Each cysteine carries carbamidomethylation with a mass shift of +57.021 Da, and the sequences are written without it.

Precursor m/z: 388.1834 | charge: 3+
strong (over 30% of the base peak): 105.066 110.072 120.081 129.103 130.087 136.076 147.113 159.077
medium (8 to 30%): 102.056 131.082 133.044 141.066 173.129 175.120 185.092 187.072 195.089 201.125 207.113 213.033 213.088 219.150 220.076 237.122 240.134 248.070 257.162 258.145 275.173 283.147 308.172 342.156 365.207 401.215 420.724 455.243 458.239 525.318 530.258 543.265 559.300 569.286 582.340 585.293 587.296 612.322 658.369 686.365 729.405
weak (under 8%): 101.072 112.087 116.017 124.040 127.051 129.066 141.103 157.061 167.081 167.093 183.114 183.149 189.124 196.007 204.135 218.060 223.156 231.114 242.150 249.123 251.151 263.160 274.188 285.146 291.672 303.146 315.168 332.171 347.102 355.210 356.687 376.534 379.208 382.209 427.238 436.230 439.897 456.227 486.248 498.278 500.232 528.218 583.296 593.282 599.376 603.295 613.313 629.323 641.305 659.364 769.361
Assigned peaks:
y1 +K	147.113
y2 +Q	275.173
y4 +HI	525.318
y4 2+	263.160
y5 +G	582.340
y5 2+	291.672
y6 +F	729.405
y6 2+	365.207
y8 2+ +GE	458.239
b2 +SC	248.070
y1-H2O	129.103
y1-NH3	130.087
y2-H2O	257.162
y2-NH3	258.145
y7-H2O 2+	420.724
a2	220.076
GHI internal	308.172
FGH internal	342.156
CGE internal	347.102
HIQ internal	379.208
GHIQ internal	436.230
FGHI internal	455.243
Q immonium	101.072
E immonium	102.056
H immonium	110.072
F immonium	120.081
C(cam) immonium	133.044
Leading candidate: SCGEFGHIQK
Confidence: 99%
Other possibilities: none in contention
Modified residues: only the fixed ones
Precursor error: +4.0 ppm
Intensity explained: 42%
Bonds covered: 6 of 9
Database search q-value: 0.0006
Protein's organism: Homo sapiens
Cleavage: one end was not made by the enzyme
Stretches of unproven order: S1-C2, G3-E4, H7-I8

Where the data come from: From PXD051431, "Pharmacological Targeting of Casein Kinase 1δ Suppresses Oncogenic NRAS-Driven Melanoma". The sample material stems from Homo sapiens. Sample details: strain: SK-MEL-103; material: cells; treatment: bait: empty vector (FLAG-S); extract: tandem affinity purification (anti-FLAG then S-protein). Proteins were digested with trypsin. Instrument: Q Exactive, HCD.